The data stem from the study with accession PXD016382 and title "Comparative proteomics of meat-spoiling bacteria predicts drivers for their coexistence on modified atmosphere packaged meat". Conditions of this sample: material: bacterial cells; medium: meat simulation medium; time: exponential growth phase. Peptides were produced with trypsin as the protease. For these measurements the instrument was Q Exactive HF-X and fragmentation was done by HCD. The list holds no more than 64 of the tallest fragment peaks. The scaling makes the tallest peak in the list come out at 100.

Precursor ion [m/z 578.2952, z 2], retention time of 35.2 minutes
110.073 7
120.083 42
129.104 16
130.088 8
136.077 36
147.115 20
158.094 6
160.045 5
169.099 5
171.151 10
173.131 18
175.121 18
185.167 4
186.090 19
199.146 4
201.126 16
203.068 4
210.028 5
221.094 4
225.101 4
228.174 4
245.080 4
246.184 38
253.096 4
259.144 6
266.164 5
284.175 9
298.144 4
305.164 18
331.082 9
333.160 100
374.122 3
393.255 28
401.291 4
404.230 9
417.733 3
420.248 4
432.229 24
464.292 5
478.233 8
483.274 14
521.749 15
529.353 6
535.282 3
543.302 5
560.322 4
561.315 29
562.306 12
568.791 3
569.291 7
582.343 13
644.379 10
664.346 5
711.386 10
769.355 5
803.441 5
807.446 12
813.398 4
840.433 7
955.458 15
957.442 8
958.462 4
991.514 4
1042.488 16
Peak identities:
147.115,y1 +K
284.175,y2 +H
483.274,y4 +AQ
582.343,y5 +V
711.386,y6 +E
840.433,y7 +E
955.458,y8 +D
478.233,y8++
1042.488,y9 +S
521.749,y9++
201.126,b2 +LS
129.104,y1-H2O
130.088,y1-NH3
266.164,y2-H2O
298.144,b3-H2O
173.131,a2
569.291,precursor-H2O++
374.122,internal-DEE
110.073,immonium H
Best candidate: LSDEEVAQHK, probability 0.99
Formula: C48H78N14O19
Explained intensity: 28%
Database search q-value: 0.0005
Residues the ladder does not order: A7-Q8